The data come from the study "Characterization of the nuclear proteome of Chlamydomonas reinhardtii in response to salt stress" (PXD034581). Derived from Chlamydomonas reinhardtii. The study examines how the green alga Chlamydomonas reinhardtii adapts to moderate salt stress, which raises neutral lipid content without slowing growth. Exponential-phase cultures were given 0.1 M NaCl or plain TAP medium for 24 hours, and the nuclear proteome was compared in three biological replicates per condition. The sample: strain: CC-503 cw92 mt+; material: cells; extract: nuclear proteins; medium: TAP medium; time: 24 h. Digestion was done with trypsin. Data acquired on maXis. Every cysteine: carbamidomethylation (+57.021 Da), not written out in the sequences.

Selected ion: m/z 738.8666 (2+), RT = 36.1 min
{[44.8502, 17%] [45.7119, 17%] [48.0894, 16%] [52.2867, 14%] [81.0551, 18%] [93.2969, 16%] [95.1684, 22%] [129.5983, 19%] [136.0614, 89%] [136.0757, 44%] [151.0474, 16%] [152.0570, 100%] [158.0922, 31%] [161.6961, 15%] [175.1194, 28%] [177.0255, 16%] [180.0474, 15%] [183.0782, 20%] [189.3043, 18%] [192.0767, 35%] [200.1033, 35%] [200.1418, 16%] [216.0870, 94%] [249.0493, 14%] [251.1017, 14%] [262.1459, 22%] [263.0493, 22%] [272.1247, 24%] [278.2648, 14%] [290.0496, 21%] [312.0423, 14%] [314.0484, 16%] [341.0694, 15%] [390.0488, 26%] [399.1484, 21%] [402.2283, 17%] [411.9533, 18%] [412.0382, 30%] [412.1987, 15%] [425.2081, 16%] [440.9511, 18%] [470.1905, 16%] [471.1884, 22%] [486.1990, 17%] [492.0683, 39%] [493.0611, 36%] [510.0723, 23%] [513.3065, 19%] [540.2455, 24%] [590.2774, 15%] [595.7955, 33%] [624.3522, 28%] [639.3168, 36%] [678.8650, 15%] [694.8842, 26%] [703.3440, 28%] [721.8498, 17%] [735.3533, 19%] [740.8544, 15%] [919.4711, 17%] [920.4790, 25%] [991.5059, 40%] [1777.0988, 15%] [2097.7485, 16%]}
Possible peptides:
  AQSAEAALKESESR, probability 98%
Calculated monoisotopic mass: 1475.7216 Da | Error: -2.0 ppm | Measured neutral mass: 1475.719 Da | Order taken from the database: A4-A6, A7-L8, K9-E12
Interpreted peaks:
175.1194 y1+
262.1459 y2+
735.3533 y6+
919.4711 y8+
595.7955 y11++
639.3168 y12++
703.3440 y13++
200.1033 b2+
158.0922 y1-NH3+
183.0782 b2-NH3+
470.1905 b5-NH3+
540.2455 b6-H2O+